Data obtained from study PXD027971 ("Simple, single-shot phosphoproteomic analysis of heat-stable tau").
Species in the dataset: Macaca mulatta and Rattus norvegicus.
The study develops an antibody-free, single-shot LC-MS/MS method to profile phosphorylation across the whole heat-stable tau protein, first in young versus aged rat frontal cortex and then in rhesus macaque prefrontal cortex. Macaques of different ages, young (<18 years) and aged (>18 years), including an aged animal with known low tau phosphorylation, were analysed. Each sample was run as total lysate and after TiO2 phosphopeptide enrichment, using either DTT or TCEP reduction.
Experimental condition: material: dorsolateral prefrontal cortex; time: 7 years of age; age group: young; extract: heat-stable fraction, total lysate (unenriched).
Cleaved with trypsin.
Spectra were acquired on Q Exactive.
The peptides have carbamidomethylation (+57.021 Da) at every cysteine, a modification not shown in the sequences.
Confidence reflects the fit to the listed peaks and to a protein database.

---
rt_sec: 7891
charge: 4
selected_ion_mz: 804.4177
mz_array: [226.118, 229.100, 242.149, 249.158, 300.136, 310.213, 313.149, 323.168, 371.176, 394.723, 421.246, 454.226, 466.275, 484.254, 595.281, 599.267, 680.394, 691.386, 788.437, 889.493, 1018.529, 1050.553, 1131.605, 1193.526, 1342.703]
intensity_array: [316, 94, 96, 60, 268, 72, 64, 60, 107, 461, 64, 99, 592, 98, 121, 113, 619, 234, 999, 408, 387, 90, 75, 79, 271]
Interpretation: LQEPLVPMAAPMPQSGPQPNLETPPQPPPR
Confidence in the match: 90%
Calculated mass: 3213.6315 Da
Precursor mass error: +3.2 ppm
Explained intensity: 95%
Bonds covered: 10 of 29
Residues the ladder does not order: L1-Q2, E3-V6, P7-A10, P11-Q18, P19-N20, P25-Q26, P27-R30
Annotated peaks:
internal PQ	226.118
internal PM	229.100
b2	242.149
internal PMA	300.136
internal PLV	310.213
internal PQS	313.149
internal PQP	323.168
internal PMAA	371.176
y7++	394.723
internal PNLE	454.226
y4	466.275
internal PQSGPQ	595.281
internal PMAAPM	599.267
b6	680.394
y6	691.386
y7	788.437
y8	889.493
y9	1018.529
b10	1050.553
y10	1131.605
y12	1342.703